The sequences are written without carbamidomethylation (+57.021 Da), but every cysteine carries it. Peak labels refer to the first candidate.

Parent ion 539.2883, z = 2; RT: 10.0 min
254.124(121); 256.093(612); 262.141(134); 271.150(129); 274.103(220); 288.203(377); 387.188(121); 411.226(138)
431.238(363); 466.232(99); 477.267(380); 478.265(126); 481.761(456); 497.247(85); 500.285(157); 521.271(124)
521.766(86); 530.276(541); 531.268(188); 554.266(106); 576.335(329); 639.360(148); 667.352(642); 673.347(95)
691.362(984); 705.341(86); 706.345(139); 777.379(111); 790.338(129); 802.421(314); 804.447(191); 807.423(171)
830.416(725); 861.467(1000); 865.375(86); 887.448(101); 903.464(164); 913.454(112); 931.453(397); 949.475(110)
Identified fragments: 830.416 is b7+; 667.352 is b6+; 530.276 is p-H2O++; 931.453 is b8+; 802.421 is a7+; 807.423 is y7+; 903.464 is a8+; 639.360 is a6+; 411.226 is y3+; 271.150 is b2+; 254.124 is b2-NH3+; 913.454 is b8-H2O+; 554.266 is b5+; 466.232 is b8++; 497.247 is b4+
First choice: NRPEGLYTK
Certainty: near certain, 99%
Alternative assignments: none close
Modified residues: none; Formula: C47H76N14O15; Theoretical neutral mass: 1076.5615 Da; Precursor mass error: +0.5 ppm; Share of listed intensity explained: 37%; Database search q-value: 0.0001; Species: Myxococcus xanthus; Order taken from the database: N1-R2, P3-E4
Further peaks fit a co-eluting peptide: DTGLDVSKDK/2 at m/z 539.27, with 262.141 is y2+; 274.103 is b3+; 387.188 is b4+; 477.267 is y4+; 576.335 is y5+; 691.362 is y6+; 804.447 is y7+; 861.467 is y8+

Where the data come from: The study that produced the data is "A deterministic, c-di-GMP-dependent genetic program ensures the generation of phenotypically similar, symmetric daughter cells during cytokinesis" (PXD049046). The sample material stems from Myxococcus xanthus. The sample: material: cells; treatment: biotin 100 µM and cephalexin 35 µg/ml; time: 4 h; medium: 1% CTT liquid medium; extract: streptavidin enrichment of biotinylated proteins, on-bead tryptic digest. Protease: trypsin. The instrument was Orbitrap Exploris 480, and the fragmentation method was HCD.